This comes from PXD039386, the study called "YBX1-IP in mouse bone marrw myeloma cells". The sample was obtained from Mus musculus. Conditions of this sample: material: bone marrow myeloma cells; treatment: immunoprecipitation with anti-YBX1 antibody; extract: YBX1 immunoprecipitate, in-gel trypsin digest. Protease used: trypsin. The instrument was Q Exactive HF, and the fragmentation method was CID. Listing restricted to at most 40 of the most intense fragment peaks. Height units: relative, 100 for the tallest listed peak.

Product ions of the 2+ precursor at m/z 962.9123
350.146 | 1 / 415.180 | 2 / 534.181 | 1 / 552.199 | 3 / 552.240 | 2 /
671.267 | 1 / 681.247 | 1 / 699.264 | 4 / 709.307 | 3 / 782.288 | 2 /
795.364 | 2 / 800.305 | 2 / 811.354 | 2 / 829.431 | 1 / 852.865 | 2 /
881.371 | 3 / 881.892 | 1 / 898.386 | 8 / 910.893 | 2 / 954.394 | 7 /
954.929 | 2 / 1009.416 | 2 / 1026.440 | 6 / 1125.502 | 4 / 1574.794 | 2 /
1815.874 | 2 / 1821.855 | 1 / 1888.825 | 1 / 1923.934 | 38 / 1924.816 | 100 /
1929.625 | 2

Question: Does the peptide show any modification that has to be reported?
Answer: Yes, carbamidomethylation on C15.

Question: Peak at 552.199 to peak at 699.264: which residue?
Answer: Gap 147.065: phenylalanine (F), residue mass 147.068.

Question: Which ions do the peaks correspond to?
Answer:
- 415.180: y3
- 552.240: y4
- 811.354: y7
- 898.386: y8
- 1026.440: y9
- 1125.502: y10
- 795.364: y14++
- 852.865: y15++
- 881.371: y16++
- 552.199: b5
- 699.264: b6
- 800.305: b7
- 534.181: b5-H2O
- 681.247: b6-H2O
- 782.288: b7-H2O
- 1009.416: b9-H2O
- 671.267: a6
- 954.394: parent-NH3++
- 1924.816: parent

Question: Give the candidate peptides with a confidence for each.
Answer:
1. YGDSEFTVQSTTGHC[Carbamidomethyl]VH	confident

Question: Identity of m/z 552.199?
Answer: Ion: b5. m/z: 552.199. Corresponds to the first 5 residues (YGDSE), charge 1+.

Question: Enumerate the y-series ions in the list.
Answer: y3, y4, y7, y8, y9, y10, y14, y15 and y16.